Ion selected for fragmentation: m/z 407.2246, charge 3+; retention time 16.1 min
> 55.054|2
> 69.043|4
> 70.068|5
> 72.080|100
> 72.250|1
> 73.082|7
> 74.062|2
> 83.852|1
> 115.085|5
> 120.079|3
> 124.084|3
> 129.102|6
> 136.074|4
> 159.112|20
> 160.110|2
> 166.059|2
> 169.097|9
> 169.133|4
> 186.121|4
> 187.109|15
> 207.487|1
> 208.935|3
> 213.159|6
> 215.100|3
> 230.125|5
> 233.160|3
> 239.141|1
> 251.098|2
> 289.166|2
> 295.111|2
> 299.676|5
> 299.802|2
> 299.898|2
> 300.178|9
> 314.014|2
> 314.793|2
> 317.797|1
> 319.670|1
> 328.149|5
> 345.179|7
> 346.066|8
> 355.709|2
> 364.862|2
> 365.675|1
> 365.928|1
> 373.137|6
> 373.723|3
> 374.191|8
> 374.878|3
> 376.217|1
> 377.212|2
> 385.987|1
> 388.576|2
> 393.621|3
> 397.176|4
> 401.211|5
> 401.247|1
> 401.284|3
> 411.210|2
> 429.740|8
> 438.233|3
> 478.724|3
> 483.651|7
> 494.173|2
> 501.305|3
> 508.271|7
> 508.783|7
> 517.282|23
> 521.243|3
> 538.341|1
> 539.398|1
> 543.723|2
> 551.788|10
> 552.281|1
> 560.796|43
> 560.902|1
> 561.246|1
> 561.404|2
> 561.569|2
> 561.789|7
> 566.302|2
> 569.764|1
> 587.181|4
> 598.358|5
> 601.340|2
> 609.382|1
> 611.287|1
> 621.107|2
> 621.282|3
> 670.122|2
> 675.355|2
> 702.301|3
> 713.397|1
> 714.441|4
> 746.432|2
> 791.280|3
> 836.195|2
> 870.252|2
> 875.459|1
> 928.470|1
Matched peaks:
401.284	y3 +ILR
538.341	y4 +H
609.382	y5 +A
746.432	y6 +H
373.723	y6²⁺
517.282	y9²⁺ +GTE
560.796	y10²⁺ +S
187.109	b2 +VS
345.179	b4 +GT
611.287	b6 +EH
429.740	y7-NH3²⁺
508.271	y9-H2O²⁺
551.788	y10-H2O²⁺
552.281	y10-NH3²⁺
169.097	b2-H2O
159.112	a2
72.080	immonium V
73.082	immonium V+i
Best candidate: VSGTEHAHILR [99%]
PTMs: none | Precursor error: +4.1 ppm | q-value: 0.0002 | Protein match: Sucrose synthase (L484_011123, W9QMM2) | Residues: 259-269 | Precursor neutral mass: 1218.652 Da | Order taken from the database: G3-T4, I9-R11

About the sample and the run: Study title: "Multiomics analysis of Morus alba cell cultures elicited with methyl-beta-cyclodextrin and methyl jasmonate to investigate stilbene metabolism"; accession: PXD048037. Biological source: Morus alba. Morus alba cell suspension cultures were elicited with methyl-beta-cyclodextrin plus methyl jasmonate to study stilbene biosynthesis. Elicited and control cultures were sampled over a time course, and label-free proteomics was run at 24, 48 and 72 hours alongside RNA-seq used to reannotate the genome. Recorded for this sample: material: suspension culture cells; extract: total protein, phenol extraction, tryptic digest; time: 48 h. The protease used was trypsin. For these measurements the instrument was 6550 iFunnel Q-TOF LC/MS and fragmentation was done by CID.